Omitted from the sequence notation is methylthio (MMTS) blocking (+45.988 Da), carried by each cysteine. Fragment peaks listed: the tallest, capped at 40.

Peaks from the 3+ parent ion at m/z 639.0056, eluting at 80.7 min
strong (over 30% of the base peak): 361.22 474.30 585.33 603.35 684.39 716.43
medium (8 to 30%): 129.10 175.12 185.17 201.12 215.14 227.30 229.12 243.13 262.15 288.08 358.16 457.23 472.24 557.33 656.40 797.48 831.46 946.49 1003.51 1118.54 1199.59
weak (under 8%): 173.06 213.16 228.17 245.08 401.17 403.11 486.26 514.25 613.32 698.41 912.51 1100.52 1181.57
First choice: VKDEIVLDGN[Deamidated]DIELVSR, probability 98%
Modifications: deamidation on N10
Calculated mass: 1913.9946 Da
Error: +0.2 ppm
Explained intensity: 93%
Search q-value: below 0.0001
Residues whose order the peaks leave open: V1-K2, D3-E4
Peaks accounted for:
173.06 int. DG
175.12 y1
185.17 int. IV-CO
201.12 int. LD-CO
213.16 int. IV
215.14 int. EI-CO
228.17 b2
229.12 int. LD
243.13 int. EI
245.08 int. DE
262.15 y2
288.08 int. DGN[Deamidated]
358.16 int. DEI
361.22 y3
401.17 int. LDGN[Deamidated]
403.11 int. DGN[Deamidated]D
457.23 int. DEIV
472.24 b4
474.30 y4
486.26 int. KDEI
557.33 a5
585.33 b5
603.35 y5
656.40 a6
684.39 b6
716.43 y6
797.48 b7
831.46 y7
912.51 b8
946.49 y8
1003.51 y9
1100.52 y10-H2O
1118.54 y10
1181.57 b11-H2O
1199.59 b11

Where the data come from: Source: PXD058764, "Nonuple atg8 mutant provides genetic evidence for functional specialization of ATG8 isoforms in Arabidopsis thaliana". Derived from Arabidopsis thaliana. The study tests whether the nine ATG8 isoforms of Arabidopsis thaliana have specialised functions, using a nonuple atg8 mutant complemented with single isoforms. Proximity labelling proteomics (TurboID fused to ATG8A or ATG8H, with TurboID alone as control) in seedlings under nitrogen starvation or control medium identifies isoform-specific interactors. Seedlings in ½ MS or nitrogen-free ½ MS overnight, 50 µM biotin 1 h; streptavidin pull-down, on-bead trypsin digestion; nanoLC C18 120 min gradient, Orbitrap Exploris 480 DDA with FAIMS (CV −45/−60/−75 V). Conditions of this sample: strain: Col-0; material: seedlings, 7-day-old; extract: streptavidin pull-down of biotinylated proteins, on-bead trypsin digest. The protein sample was treated with trypsin for digestion. MS2 spectra: HCD, acquired on Orbitrap Exploris 480.